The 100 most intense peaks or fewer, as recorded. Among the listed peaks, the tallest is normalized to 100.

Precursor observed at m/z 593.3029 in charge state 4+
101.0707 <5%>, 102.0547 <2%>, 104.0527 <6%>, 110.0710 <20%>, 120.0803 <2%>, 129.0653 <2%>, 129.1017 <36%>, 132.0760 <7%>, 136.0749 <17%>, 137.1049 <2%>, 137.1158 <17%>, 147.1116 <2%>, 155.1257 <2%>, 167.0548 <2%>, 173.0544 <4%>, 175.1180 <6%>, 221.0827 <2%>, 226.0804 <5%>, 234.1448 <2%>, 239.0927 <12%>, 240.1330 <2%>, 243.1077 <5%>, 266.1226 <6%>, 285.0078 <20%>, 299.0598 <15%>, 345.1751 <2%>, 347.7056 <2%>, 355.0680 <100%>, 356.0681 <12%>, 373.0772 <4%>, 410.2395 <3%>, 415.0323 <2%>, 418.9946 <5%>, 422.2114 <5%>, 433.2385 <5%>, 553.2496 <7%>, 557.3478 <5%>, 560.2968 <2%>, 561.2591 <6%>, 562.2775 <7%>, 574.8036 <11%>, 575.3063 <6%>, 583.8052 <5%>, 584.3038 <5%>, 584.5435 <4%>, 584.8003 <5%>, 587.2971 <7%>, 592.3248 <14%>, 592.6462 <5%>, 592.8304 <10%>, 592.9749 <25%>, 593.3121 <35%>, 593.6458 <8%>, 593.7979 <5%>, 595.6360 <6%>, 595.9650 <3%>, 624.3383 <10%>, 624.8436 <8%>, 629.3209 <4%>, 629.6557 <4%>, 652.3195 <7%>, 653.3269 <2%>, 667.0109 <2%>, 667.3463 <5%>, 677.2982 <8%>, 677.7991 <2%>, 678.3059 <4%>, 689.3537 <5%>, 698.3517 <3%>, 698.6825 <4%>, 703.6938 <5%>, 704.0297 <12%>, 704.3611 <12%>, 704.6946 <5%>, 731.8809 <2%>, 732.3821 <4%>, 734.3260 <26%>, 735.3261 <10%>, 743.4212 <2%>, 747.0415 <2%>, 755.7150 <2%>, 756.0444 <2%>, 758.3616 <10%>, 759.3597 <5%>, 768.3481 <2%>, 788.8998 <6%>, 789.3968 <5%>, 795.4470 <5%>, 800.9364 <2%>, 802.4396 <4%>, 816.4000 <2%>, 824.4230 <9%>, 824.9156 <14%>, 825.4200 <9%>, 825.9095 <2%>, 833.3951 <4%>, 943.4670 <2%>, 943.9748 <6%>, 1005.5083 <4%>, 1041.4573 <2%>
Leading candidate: NQQITHANNTVSNFKRFHGR with an M+1 precursor
Match confidence: high, 90%
Molecular formula: C101H157N37O30 | Monoisotopic mass: 2368.1897 Da | Explained intensity: 19% | Organism: Homo sapiens | Measured neutral mass: 2369.182 Da (M+1 peak) | Order taken from the database: N1-Q2, N9-T10, S12-G19
Peak assignments:
101.0707	immonium Q
110.0710	immonium H
120.0803	immonium F
175.1180	y1
226.0804	b2-NH3
243.1077	b2
553.2496	b10-NH3 2+
574.8036	y9 2+
575.3063	y9 2+ iso1
595.6360	y15 3+
595.9650	y15 3+ iso1
624.3383	y10 2+
624.8436	y10 2+ iso1
629.3209	y16 3+
629.6557	y16 3+ iso1
667.0109	y17 3+
667.3463	y17 3+ iso1
731.8809	y12 2+
732.3821	y12 2+ iso1
788.8998	y13 2+
789.3968	y13 2+ iso1
824.4230	y14 2+
943.4670	y16 2+
943.9748	y16 2+ iso1

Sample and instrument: Sample: Homo sapiens. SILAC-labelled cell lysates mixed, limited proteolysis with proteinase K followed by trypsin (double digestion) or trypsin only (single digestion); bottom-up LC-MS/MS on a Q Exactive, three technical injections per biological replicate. Sample details: material: cell lysate; method: SILAC, Q Exactive; silac pair: MCF-10A vs MCF-7. Digested with trypsin. Ions fragmented via HCD.